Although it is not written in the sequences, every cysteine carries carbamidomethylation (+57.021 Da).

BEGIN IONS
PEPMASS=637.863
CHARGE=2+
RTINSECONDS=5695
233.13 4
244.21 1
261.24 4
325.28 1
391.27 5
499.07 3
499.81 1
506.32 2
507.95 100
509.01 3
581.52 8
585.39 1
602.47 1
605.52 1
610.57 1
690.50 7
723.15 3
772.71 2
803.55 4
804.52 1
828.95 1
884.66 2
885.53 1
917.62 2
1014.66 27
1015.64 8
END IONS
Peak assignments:
- 233.13: a(2)+
- 244.21: y(2)+
- 261.24: b(2)+
- 391.27: y(3)+
- 499.07: y(9)-H2O++
- 506.32: y(4)+
- 507.95: y(9)++
- 581.52: y(10)++
- 585.39: b(5)+
- 690.50: y(6)+
- 803.55: y(7)+
- 804.52: y(7)+ iso1
- 1014.66: y(9)+
- 1015.64: y(9)+ iso1
Top hit: IFPNLAIDFPK
How sure: 0.99
Intensity explained: 90%
Cleavages seen: 7 of 10
Protein match: Aspartate--tRNA ligase (aspS, Q601R4)
Location: 253-263
Neutral mass: 1273.711 Da
Residues whose order the peaks leave open: P3-N4, A6-I7, P10-K11

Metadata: The study's record names Mesomycoplasma hyopneumoniae 232 and Mycoplasma feriruminatoris. Experimental condition: strain: 232; material: cells; medium: Hayflick medium without glucose with 0.5% sodium pyruvate; time: 48 h growth. The proteins underwent trypsin digestion. Setup: LTQ Orbitrap Velos, CID. Fragment tolerance: 0.5 m/z.